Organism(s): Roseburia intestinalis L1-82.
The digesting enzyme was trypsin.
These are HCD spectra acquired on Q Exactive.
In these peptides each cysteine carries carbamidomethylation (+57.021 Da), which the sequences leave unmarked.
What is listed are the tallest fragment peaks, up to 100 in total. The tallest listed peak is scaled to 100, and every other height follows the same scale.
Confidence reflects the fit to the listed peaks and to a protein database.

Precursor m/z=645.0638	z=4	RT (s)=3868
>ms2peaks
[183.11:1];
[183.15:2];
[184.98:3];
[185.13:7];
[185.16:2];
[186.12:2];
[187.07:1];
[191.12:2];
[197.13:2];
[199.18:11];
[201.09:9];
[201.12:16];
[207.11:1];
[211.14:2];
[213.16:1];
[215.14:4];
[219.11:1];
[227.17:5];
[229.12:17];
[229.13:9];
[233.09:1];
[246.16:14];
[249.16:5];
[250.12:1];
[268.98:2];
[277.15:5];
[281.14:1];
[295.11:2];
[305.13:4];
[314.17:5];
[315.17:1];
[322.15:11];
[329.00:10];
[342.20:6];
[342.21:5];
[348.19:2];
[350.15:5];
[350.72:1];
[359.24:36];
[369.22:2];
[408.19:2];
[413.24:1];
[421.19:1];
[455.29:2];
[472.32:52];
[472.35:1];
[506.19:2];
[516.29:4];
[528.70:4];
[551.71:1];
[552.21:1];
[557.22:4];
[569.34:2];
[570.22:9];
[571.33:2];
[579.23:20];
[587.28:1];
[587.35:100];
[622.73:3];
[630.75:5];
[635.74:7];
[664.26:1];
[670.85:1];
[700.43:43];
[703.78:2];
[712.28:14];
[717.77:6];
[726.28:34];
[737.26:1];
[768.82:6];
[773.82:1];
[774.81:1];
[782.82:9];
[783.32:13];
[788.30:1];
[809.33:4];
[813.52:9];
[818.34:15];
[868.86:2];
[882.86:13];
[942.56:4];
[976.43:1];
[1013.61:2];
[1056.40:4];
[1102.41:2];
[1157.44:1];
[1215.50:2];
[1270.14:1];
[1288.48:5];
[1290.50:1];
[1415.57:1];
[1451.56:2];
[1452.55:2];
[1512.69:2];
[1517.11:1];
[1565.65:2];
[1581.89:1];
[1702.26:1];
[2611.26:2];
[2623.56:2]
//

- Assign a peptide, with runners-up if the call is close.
  1. WYADHDMHTMYIAEIIDILAR (prob. 0.99)

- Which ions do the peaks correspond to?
  246.16 y2 +AR | 359.24 y3 +L | 472.32 y4 +I | 587.35 y5 +D | 700.43 y6 +I | 350.72 y6^2 | 813.52 y7 +I | 942.56 y8 +E | 350.15 b2 +WY | 421.19 b3 +A | 788.30 b6 +DHD | 1056.40 b8 +MH | 528.70 b8^2 | 1157.44 b9 +T | 579.23 b9^2 | 1288.48 b10 +M | 1451.56 b11 +Y | 726.28 b11^2 | 782.82 b12^2 +I | 818.34 b13^2 +A | 882.86 b14^2 +E | 229.13 y2-NH3 | 342.21 y3-NH3 | 455.29 y4-NH3 | 569.34 y5-H2O | 570.22 b9-H2O^2 | 635.74 b10-H2O^2 | 773.82 b12-H2O^2 | 809.33 b13-H2O^2 | 322.15 a2 | 185.13 IA internal | 187.07 AD internal | 199.18 II-CO internal | 201.09 AE internal | 201.12 ID-CO internal | 227.17 II internal | 229.12 ID internal | 233.09 TM internal | 249.16 YI-CO internal | 277.15 YI internal | 295.11 MY internal | 314.17 IAE internal | 342.20 IID internal | 348.19 YIA internal | 408.19 MYI internal | 413.24 DILA internal | 783.32 b12^2 isotope | 1452.55 b11 isotope

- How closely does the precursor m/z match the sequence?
  theoretical_mz=645.0621; error=+2.7 ppm.

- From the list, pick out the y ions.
  y2, y3, y4, y5, y6, y7 and y8.

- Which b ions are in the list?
  b2, b3, b6, b8, b9, b10, b11, b12, b13 and b14.